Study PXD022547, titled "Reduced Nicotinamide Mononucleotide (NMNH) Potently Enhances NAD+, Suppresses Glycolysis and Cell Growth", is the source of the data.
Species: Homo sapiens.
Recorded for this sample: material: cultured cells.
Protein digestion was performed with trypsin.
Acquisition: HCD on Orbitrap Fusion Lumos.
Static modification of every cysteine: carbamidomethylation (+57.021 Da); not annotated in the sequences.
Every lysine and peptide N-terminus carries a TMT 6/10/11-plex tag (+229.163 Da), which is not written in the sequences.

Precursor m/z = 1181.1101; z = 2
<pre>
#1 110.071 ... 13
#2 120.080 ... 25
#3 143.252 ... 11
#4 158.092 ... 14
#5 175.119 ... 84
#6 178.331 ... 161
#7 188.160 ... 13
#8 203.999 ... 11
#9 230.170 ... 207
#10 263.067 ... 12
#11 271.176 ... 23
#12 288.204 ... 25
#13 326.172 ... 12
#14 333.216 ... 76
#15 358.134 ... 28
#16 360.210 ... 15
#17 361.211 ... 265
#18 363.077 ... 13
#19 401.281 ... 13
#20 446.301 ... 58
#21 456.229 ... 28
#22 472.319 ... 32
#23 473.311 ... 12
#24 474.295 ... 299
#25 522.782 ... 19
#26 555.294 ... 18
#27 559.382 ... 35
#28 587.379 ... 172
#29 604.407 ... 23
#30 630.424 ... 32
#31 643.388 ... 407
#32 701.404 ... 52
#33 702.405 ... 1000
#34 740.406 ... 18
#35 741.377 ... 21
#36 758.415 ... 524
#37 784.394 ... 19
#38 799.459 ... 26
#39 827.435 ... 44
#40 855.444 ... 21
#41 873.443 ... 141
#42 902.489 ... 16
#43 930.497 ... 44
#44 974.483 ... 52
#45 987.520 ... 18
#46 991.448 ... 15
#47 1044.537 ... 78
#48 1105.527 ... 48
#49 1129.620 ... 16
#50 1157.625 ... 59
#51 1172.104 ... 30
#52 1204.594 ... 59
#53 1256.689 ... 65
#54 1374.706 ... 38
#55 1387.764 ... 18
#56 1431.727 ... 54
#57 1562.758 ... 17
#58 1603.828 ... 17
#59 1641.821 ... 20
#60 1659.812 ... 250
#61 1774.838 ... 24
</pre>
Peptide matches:
#1 MLLDPMGGIVMTN[Deamidated]DGNAILR - 99%
Precursor error: -2.1 ppm
Intensity explained: 89%
Backbone bonds with an ion: 18 of 19
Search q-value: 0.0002
Protein's organism: Homo sapiens
Order taken from the database: G15-N16
Peak assignments: y(1)-NH3+ 158.092 | y(1)+ 175.119 | intact tag 230.170 | y(2)-NH3+ 271.176 | y(2)+ 288.204 | internal LDP 326.172 | a(1)+ 333.216 | internal DGNA 358.134 | b(1)+ 361.211 | y(3)+ 401.281 | a(2)+ 446.301 | internal PMGGI 456.229 | y(4)+ 472.319 | b(2)+ 474.295 | internal PMGGIV 555.294 | a(3)+ 559.382 | b(3)+ 587.379 | y(6)+ 643.388 | b(4)+ 702.405 | y(7)-H2O+ 740.406 | y(7)-NH3+ 741.377 | y(7)+ 758.415 | b(5)+ 799.459 | y(8)-H2O+ 855.444 | y(8)+ 873.443 | b(6)+ 930.497 | y(9)+ 974.483 | b(7)+ 987.520 | b(8)+ 1044.537 | y(10)+ 1105.527 | b(9)+ 1157.625 | prec-H2O++ 1172.104 | y(11)+ 1204.594 | b(10)+ 1256.689 | y(13)+ 1374.706 | y(14)+ 1431.727 | y(15)+ 1562.758 | b(13)+ 1603.828 | y(16)-H2O+ 1641.821 | y(16)+ 1659.812 | y(17)+ 1774.838